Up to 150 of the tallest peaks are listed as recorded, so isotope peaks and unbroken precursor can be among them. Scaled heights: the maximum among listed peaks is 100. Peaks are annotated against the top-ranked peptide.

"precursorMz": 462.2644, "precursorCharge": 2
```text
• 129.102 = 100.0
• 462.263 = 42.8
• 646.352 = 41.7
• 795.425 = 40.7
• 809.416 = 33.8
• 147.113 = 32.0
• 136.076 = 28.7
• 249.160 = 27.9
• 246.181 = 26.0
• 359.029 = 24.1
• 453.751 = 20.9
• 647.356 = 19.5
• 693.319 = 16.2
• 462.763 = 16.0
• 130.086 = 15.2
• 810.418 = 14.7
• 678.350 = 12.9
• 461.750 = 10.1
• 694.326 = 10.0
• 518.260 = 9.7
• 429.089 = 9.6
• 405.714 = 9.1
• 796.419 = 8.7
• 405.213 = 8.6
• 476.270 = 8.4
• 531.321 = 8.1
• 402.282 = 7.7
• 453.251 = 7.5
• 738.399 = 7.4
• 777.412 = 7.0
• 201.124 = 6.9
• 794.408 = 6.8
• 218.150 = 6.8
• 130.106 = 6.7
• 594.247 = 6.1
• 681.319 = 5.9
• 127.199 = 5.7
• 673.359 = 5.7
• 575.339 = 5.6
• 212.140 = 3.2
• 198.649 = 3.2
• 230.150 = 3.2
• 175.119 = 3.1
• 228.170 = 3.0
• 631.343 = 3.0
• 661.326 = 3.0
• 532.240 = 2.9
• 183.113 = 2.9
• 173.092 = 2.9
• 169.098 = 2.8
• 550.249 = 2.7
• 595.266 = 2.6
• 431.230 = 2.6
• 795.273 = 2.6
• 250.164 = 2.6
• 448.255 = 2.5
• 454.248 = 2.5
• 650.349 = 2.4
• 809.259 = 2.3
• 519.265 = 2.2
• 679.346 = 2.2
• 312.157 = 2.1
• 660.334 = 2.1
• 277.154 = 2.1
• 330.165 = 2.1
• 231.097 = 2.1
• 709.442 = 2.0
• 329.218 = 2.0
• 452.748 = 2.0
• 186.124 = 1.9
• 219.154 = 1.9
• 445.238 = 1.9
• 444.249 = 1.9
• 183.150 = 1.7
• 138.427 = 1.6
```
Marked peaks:
| m/z | ion |
|---|---|
| 147.11 | y1 +K |
| 246.18 | y2 +V |
| 476.27 | y4 +TE |
| 575.34 | y5 +V |
| 738.40 | y6 +Y |
| 795.43 | y7 +G |
| 186.12 | b2 +KG |
| 448.26 | b4 +YV |
| 678.35 | b6 +TE |
| 777.41 | b7 +V |
| 129.10 | y1-H2O |
| 130.09 | y1-NH3 |
| 228.17 | y2-H2O |
| 169.10 | b2-NH3 |
| 431.23 | b4-NH3 |
| 660.33 | b6-H2O |
| 661.33 | b6-NH3 |
| 650.35 | a6 |
| 453.75 | p-NH3^2 |
| 462.26 | p^2 |
| 312.16 | internal-VTE-H2O |
| 330.17 | internal-VTE |
| 136.08 | immonium Y |
| 130.11 | y1-H2O+i |
| 454.25 | p-NH3^2+i |
| 462.76 | p^2+i |
Interpretation: KGYVTEVK, probability 99%
Mods: none; Calculated monoisotopic mass: 922.5124 Da; Precursor mass error: +2.0 ppm; Share of listed intensity explained: 52%; Bonds covered: 6 of 7; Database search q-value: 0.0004; Order taken from the database: T5-E6

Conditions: Digestion of the proteins employed trypsin. Fragmentation was done with HCD.